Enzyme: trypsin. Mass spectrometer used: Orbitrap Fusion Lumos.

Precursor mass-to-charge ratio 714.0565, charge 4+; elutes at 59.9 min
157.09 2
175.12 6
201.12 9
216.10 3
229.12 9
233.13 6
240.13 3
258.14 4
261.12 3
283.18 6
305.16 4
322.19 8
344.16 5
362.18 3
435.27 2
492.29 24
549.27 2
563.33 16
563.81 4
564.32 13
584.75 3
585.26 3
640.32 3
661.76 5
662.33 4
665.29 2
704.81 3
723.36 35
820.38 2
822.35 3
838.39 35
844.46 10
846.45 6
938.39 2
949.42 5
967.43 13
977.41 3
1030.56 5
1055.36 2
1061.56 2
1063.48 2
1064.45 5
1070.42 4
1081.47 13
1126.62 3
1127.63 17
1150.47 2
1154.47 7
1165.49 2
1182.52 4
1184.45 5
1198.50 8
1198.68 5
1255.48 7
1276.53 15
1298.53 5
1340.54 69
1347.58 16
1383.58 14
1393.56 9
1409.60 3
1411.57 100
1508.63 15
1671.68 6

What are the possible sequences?
GVTVC[+57.0215]HM[+15.9949]HTEGDAPYTNEDC[+57.0215]AGIFR (confidence 0.99)

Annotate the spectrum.
175.12 = y1; 322.19 = y2; 435.27 = y3; 492.29 = y4; 563.33 = y5; 723.36 = y6; 838.39 = y7; 967.43 = y8; 1081.47 = y9; 1182.52 = y10; 1298.53 = y22++; 157.09 = b2; 258.14 = b3; 938.39 = b8; 584.75 = b10++; 1340.54 = b12; 1411.57 = b13; 1508.63 = b14; 1671.68 = b15; 305.16 = y2-NH3; 820.38 = y7-H2O; 949.42 = y8-H2O; 1064.45 = y9-NH3; 1165.49 = y10-NH3; 240.13 = b3-H2O; 1150.47 = b10-H2O; 1276.53 = b12-CH4SO; 661.76 = b12-H2O++; 1347.58 = b13-CH4SO; 1393.56 = b13-H2O; 1383.58 = a13; 201.12 = VT internal; 216.10 = TN internal; 233.13 = PY-CO internal; 261.12 = PY internal

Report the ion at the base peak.
m/z 1411.57 is labelled b13, which refers to the first 13 residues (GVTVCHMHTEGDA), charge 1+.

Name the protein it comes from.
Acetyl-CoA hydrolase/transferase N-terminal domain-containing protein (g.36013, A0A1B6F135, Cuerna arida), residues 98 to 122.

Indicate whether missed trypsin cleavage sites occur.
No missed cleavages.